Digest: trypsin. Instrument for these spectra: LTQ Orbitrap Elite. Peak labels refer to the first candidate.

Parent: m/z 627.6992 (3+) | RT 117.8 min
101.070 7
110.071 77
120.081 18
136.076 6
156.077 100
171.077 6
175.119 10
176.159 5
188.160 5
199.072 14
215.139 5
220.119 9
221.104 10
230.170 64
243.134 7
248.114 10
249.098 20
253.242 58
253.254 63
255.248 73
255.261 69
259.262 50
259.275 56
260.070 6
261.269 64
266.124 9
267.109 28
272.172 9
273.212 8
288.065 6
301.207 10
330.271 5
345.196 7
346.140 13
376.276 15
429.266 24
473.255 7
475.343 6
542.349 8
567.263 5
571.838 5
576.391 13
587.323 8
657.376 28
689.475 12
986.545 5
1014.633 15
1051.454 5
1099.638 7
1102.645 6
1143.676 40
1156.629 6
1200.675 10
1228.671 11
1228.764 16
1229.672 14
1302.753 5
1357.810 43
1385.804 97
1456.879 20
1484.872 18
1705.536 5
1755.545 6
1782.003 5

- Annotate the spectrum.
  - imm. Q, 101.070
- imm. H, 110.071
- y1, 156.077
- intact tag, 230.170
- y2-H2O, 266.124
- y2-NH3, 267.109
- a1, 273.212
- b1, 301.207
- b2, 429.266
- b3, 542.349
- b4, 657.376
- b5, 1014.633
- b6, 1143.676
- a8, 1357.810
- b8, 1385.804
- a9, 1456.879
- b9, 1484.872

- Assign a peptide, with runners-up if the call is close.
  [+229.1629]-AQIDK[+229.1629]ELEVLQH
Reliability: 99%

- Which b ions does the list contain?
  b1, b2, b3, b4, b5, b6, b8 and b9.